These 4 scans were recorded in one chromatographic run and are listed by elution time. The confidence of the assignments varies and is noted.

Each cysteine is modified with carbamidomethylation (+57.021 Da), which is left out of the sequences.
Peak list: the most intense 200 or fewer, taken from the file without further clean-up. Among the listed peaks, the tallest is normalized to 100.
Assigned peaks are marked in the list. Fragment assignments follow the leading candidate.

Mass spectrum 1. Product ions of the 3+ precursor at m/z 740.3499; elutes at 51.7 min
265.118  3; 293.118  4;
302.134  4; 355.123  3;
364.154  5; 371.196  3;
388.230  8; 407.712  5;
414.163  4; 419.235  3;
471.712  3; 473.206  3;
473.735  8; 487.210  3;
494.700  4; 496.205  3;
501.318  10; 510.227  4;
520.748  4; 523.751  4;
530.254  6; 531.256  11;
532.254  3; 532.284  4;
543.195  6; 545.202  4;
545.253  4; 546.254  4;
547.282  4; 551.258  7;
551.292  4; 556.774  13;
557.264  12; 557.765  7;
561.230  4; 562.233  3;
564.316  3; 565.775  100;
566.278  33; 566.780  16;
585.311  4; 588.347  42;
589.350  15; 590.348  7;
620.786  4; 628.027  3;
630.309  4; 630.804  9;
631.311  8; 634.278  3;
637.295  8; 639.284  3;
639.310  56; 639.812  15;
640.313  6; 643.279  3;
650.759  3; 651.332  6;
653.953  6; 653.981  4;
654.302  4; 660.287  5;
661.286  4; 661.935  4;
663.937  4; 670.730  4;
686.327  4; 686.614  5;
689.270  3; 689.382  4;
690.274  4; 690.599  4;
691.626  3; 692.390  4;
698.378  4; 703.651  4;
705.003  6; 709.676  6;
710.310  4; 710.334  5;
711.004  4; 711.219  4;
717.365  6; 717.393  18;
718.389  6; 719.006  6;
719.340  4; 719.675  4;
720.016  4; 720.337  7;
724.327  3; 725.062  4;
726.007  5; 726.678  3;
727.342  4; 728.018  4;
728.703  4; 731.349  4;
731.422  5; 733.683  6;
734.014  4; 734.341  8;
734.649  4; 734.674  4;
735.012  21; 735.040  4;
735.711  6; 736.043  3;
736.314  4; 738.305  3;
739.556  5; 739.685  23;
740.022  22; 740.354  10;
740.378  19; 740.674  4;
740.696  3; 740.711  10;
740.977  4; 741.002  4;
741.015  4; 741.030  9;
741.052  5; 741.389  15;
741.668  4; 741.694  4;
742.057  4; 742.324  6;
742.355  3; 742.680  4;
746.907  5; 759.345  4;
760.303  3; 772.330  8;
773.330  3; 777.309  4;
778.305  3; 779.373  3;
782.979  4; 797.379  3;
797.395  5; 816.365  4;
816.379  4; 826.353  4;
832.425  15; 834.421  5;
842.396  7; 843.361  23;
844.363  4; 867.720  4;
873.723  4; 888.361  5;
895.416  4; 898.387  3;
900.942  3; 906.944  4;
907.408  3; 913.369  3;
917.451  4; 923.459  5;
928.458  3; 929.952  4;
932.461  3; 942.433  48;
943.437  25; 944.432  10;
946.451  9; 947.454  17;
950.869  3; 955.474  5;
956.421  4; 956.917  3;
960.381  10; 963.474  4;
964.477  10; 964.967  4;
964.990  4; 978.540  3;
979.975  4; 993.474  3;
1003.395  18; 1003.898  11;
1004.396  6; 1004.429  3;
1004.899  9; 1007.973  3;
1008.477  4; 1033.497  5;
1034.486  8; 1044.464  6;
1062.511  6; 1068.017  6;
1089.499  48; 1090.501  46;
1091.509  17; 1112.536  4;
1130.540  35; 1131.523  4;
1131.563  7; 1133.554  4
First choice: no reliable match

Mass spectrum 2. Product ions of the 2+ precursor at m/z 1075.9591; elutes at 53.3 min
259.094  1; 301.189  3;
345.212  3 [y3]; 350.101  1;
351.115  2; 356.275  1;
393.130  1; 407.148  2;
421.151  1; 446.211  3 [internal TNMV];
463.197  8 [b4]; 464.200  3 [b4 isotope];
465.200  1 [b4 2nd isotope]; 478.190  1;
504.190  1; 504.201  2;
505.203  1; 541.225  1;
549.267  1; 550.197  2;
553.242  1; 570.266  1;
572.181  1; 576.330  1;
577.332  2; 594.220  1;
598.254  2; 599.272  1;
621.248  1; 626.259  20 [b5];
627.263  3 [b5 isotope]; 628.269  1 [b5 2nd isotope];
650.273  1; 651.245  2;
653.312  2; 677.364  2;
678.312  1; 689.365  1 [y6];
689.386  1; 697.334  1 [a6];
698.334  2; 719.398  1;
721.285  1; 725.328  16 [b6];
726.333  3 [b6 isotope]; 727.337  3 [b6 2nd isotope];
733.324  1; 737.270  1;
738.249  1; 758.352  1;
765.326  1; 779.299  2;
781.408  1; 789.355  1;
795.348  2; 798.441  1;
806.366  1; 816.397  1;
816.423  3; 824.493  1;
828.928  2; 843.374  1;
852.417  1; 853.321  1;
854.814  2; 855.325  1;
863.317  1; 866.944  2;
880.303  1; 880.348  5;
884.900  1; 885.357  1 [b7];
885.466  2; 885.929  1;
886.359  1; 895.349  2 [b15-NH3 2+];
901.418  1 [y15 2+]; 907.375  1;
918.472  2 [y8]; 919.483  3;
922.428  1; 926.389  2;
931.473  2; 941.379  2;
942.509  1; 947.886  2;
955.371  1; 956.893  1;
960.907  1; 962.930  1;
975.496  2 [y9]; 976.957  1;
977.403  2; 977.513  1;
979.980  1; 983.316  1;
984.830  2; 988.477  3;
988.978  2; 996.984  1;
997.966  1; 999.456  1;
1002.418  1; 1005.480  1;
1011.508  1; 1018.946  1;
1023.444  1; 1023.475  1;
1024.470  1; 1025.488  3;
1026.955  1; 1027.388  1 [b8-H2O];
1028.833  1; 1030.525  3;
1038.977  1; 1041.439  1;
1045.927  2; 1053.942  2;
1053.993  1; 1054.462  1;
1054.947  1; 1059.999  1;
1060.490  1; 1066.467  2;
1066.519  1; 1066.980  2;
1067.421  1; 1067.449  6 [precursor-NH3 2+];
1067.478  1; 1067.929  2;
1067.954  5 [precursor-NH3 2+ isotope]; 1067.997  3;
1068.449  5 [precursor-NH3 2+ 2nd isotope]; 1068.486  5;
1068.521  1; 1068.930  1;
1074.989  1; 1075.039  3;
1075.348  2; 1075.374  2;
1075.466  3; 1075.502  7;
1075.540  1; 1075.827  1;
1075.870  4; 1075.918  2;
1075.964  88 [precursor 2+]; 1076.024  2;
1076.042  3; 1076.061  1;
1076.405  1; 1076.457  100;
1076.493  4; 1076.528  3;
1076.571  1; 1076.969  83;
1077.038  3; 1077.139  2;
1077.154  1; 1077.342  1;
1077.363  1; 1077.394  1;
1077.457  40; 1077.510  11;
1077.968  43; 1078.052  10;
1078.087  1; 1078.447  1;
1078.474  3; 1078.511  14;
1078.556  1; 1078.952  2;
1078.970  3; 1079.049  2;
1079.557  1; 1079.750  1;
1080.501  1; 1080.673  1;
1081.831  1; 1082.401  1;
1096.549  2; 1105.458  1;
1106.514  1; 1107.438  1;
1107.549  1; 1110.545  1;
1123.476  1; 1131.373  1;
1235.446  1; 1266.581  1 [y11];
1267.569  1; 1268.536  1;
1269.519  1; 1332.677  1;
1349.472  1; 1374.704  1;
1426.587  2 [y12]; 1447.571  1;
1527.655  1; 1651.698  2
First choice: HN(-nh3)DIYVCCMGQTNMVTPK 35%; alternatively none of these 65%

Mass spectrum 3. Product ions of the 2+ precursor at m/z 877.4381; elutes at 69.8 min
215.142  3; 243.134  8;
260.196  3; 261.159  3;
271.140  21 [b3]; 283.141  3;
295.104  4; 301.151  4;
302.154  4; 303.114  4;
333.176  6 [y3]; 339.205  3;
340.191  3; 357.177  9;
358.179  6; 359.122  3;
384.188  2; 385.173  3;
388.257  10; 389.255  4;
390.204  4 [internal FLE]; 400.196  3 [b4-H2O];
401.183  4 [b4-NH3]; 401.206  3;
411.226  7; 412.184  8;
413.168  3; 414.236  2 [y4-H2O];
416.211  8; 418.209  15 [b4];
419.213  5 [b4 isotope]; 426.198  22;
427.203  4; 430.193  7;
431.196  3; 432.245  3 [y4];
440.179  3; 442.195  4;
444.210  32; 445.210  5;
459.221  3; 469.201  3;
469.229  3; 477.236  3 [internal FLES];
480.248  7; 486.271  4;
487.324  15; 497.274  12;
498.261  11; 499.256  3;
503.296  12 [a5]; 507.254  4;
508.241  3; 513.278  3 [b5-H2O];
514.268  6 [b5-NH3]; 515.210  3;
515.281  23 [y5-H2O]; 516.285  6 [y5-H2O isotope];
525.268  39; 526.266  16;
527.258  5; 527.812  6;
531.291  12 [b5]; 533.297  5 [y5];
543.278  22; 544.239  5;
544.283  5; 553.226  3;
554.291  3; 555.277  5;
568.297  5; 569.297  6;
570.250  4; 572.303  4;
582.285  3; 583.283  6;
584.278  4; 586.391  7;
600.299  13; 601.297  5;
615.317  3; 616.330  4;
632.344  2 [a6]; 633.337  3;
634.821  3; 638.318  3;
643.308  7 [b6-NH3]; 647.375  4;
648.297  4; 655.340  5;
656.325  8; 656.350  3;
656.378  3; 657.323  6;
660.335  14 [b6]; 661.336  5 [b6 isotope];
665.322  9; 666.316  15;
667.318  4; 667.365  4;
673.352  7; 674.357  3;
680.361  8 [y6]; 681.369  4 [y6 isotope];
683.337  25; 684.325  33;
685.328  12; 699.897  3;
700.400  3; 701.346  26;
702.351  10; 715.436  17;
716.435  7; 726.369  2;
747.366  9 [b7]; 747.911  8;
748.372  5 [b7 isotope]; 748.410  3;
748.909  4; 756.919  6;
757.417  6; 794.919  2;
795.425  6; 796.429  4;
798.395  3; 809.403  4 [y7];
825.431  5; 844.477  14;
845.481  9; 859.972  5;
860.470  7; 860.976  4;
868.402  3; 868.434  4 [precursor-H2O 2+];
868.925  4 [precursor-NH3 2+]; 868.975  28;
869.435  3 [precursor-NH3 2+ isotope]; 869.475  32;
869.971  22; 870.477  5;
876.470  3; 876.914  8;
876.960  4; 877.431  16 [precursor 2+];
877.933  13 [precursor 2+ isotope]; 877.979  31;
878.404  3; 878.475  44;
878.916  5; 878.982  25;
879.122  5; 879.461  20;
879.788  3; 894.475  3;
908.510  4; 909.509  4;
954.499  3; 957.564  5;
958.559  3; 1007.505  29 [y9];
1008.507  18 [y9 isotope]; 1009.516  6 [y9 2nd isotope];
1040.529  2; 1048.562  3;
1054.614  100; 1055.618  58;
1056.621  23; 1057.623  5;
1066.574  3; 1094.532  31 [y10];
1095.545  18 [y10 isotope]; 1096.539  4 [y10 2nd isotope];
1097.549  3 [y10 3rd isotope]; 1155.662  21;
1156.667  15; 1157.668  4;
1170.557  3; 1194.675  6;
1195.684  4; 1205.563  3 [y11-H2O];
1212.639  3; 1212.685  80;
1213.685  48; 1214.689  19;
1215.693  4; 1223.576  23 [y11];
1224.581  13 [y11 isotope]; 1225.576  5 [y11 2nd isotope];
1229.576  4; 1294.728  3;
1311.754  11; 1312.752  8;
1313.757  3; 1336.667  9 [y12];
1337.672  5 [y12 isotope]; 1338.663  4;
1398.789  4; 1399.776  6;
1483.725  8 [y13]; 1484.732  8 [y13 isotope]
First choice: NGVFLESPTEFTVDAK 99%
Chemical formula: C79H120N18O27 | Theoretical neutral mass: 1752.8570 Da | Share of listed intensity explained: 22%

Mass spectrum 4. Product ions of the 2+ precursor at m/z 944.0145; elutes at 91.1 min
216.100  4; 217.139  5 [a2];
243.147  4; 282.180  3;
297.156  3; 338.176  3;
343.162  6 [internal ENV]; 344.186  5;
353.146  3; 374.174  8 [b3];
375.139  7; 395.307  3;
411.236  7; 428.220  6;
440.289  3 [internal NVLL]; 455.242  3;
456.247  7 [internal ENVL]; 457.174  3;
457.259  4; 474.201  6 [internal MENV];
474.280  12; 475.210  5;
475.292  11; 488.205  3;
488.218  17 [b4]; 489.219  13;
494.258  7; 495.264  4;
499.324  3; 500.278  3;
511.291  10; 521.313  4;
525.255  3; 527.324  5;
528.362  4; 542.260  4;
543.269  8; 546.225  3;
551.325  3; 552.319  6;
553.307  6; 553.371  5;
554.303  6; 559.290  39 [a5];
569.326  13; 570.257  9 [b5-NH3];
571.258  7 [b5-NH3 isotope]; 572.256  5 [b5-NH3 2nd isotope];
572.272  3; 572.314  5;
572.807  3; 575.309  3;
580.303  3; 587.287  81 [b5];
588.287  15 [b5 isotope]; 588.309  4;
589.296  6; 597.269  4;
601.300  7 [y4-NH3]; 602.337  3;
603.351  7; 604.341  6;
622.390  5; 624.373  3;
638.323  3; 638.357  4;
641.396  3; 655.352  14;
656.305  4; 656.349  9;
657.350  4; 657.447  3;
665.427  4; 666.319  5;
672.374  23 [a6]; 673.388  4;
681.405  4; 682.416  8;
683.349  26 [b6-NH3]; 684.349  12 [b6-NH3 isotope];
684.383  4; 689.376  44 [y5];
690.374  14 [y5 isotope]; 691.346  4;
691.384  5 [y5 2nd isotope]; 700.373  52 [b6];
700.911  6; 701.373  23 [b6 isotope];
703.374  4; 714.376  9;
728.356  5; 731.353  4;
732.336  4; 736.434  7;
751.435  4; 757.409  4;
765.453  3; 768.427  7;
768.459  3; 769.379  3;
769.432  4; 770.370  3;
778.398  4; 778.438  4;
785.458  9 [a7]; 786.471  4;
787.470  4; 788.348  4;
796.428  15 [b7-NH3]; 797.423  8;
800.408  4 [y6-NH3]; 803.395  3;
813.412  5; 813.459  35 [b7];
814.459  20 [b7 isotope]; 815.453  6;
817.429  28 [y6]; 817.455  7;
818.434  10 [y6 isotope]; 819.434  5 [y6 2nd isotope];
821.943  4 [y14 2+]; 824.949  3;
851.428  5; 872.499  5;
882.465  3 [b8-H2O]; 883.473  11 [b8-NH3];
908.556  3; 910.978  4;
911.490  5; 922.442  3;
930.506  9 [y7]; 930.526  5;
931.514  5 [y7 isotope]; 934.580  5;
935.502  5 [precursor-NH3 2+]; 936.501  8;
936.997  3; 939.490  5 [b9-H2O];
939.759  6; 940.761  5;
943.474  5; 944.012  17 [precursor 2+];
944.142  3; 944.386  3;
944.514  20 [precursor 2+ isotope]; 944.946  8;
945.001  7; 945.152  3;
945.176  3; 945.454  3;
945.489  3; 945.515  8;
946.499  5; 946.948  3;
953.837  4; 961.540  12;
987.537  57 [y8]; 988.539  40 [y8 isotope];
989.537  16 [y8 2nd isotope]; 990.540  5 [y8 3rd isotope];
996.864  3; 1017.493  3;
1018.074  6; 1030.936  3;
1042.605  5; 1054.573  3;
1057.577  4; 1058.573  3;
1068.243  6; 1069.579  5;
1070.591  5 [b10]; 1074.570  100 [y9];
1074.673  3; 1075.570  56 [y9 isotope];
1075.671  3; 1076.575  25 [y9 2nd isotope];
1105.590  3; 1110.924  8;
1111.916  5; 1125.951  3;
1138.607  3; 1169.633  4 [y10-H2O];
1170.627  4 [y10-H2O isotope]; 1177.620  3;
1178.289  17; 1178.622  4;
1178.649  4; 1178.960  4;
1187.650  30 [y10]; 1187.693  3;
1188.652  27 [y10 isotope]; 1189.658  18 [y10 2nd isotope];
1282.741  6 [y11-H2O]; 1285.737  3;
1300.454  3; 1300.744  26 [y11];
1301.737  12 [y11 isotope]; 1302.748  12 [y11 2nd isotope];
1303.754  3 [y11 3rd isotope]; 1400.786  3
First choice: LMENVLLSGIQAQW(ox)LR 25%; alternatively none of these 75%

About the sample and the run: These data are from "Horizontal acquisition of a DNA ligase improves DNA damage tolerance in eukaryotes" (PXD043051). The specimen is from Adineta vaga. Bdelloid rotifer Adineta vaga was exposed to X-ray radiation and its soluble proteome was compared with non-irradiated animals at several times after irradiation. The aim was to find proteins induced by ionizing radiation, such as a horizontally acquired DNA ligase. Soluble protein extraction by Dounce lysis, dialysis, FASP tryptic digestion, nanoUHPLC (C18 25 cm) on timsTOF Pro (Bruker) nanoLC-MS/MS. Enzymatic digestion was performed using trypsin. The peptides were measured on timsTOF Pro.